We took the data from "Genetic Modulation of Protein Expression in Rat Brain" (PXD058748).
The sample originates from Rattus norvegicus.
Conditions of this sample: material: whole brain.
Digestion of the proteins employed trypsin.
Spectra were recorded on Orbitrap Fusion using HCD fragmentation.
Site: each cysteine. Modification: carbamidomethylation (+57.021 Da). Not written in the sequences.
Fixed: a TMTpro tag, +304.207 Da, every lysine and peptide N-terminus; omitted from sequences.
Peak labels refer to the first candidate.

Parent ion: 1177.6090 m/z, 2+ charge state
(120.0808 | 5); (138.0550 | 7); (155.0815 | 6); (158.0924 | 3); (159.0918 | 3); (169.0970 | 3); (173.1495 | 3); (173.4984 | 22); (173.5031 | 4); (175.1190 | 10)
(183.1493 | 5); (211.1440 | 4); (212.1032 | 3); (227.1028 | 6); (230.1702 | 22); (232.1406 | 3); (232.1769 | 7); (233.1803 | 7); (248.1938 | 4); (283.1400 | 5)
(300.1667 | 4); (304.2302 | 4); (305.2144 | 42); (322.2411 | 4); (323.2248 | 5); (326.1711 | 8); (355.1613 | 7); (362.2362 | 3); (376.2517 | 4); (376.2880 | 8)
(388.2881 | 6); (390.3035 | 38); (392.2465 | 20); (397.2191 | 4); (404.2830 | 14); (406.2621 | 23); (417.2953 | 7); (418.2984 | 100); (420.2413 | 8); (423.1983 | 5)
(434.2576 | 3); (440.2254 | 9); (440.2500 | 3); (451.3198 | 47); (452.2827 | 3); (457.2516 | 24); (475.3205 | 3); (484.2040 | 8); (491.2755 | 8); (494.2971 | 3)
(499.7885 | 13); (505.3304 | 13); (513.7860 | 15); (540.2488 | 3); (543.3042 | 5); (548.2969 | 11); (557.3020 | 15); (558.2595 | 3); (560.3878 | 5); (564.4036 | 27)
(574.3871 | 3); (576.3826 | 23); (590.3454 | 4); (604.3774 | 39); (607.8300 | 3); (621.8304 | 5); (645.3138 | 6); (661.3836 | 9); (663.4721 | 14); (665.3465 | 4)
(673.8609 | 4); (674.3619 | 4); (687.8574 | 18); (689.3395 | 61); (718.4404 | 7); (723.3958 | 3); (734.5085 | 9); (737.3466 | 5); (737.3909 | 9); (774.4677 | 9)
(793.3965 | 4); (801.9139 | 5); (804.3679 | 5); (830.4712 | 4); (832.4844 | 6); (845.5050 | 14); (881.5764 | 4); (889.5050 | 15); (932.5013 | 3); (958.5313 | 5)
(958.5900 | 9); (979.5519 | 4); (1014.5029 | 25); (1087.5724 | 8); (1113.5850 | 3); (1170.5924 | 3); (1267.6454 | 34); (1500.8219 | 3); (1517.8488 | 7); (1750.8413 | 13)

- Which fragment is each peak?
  {"175.1190": "y(1)", "232.1406": "y(2)", "457.2516": "y(5)", "689.3395": "y(7)", "804.3679": "y(8)", "1014.5029": "y(10)", "1170.5924": "y(12)", "1267.6454": "y(13)", "1750.8413": "y(17)", "418.2984": "b(1)", "604.3774": "b(2)", "830.4712": "b(4)", "958.5313": "b(5)", "1087.5724": "b(6)", "158.0924": "y(1)-NH3", "440.2254": "y(5)-NH3", "390.3035": "a(1)", "576.3826": "a(2)", "283.1400": "int. PGAG", "326.1711": "int. PLD", "355.1613": "int. PEQ", "484.2040": "int. PEQE", "558.2595": "int. PLDMT", "159.0918": "imm. W", "305.2144": "intact tag"}

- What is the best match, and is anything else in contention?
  {"LWPEQEPGVPLDMTPGAGR": "secure"}

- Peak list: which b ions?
  b1, b2, b4, b5 and b6.

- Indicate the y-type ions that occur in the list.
  y1, y2, y5, y7, y8, y10, y12, y13 and y17.

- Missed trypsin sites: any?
  No site was missed.